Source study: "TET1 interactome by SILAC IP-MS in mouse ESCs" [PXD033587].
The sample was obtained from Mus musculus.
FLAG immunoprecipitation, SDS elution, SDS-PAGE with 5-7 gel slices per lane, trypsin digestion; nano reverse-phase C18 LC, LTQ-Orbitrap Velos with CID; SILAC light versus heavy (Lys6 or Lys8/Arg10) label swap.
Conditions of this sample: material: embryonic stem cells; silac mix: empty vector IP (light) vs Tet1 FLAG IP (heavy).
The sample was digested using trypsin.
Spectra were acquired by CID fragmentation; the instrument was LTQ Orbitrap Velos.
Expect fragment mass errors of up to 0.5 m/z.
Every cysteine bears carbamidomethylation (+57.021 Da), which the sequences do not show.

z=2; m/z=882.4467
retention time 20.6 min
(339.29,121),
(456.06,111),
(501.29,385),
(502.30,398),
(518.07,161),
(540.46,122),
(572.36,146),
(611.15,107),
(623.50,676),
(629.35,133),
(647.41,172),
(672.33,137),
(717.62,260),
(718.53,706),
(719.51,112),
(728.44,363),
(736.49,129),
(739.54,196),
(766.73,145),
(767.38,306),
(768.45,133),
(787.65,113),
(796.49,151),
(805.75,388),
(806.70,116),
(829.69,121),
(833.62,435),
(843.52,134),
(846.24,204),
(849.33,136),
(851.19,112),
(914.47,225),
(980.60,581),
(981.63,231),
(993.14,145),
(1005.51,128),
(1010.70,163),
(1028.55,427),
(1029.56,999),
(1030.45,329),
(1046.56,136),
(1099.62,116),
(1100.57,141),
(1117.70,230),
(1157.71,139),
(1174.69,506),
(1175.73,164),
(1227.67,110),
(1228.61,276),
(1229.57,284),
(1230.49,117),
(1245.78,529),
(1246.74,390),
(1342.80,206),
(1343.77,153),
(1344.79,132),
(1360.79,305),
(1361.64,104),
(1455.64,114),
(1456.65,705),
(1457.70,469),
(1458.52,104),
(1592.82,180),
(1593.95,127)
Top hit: QFQDAGHFDAENIK[+8.0142]K[+8.0142]
Chance of being right: 99%
Mods: a heavy SILAC label on K14 and a heavy SILAC label on K15 | Molecular formula: C65[13C]12H114N18[15N]4O25 | Calculated monoisotopic mass: 1762.8609 Da | Precursor mass error: +10.1 ppm | Matched intensity: 67% | Cleavages seen: 8 of 14 | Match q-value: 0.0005 | Protein: Spectrin alpha chain, non-erythrocytic 1 (Sptan1, P16546)
Peak identities: b9-NH3 at 1029.56; y6 at 718.53; y11++ at 623.50; y8 at 980.60; y11 at 1245.78; y10 at 1174.69; y7 at 833.62; b9-H2O at 1028.55; b4-NH3 at 502.30; y11 13C at 1246.74; b14++ at 805.75; b4-H2O at 501.29; b9-NH3 13C at 1030.45; b7-NH3 at 767.38; y12 at 1360.79; b11-NH3 at 1229.57; b11-H2O at 1228.61; y8 13C at 981.63; y9 at 1117.70; b8-NH3 at 914.47; b14-NH3 at 1592.82; b6 at 647.41; y10 13C at 1175.73; b5-H2O at 572.36; b10-NH3 at 1100.57; y10-NH3 at 1157.71; b9 at 1046.56; b7-NH3 13C at 768.45; b6-H2O at 629.35; b14-NH3 13C at 1593.95; b11-NH3 13C at 1230.49; b10-H2O at 1099.62; b13-H2O at 1455.64; y6 13C at 719.51; y12 13C at 1361.64